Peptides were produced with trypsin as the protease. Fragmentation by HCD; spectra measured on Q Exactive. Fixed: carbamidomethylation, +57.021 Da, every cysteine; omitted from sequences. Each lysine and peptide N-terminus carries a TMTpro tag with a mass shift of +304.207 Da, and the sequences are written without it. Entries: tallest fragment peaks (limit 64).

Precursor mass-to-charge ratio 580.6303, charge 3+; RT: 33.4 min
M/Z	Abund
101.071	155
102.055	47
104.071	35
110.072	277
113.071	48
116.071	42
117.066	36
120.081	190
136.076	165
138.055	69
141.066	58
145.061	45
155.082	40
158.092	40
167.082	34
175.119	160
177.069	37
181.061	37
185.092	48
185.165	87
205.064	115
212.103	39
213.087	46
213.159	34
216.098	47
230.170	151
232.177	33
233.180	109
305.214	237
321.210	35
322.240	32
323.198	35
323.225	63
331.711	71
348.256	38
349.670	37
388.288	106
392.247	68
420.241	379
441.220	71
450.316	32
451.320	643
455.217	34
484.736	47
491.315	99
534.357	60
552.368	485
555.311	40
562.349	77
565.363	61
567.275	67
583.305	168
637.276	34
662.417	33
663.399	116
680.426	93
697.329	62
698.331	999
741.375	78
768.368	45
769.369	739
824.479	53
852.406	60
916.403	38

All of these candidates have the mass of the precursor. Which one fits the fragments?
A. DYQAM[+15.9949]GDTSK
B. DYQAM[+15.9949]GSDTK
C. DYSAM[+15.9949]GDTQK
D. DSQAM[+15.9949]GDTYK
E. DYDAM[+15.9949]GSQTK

(E)
Matches among the b and y ions: 3 for A, 4 for B, 5 for C, 2 for D and 9 for E.

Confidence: very high
Fragment annotation:
m/z 101.071: imm. Q
m/z 117.066: internal GS-CO
m/z 136.076: imm. Y
m/z 145.061: internal GS
m/z 177.069: internal M[+15.9949]G-CO
m/z 205.064: internal M[+15.9949]G
m/z 216.098: internal SQ
m/z 305.214: intact tag
m/z 331.711: y(3)-H2O 2+
m/z 392.247: a(1)
m/z 420.241: b(1)
m/z 451.320: y(1)
m/z 534.357: y(2)-H2O
m/z 552.368: y(2)
m/z 555.311: a(2)
m/z 583.305: b(2)
m/z 662.417: y(3)-H2O
m/z 663.399: y(3)-NH3
m/z 680.426: y(3)
m/z 698.331: b(3)
m/z 741.375: a(4)
m/z 769.369: b(4)
m/z 824.479: y(5)
m/z 852.406: b(5)-CH4SO
m/z 916.403: b(5)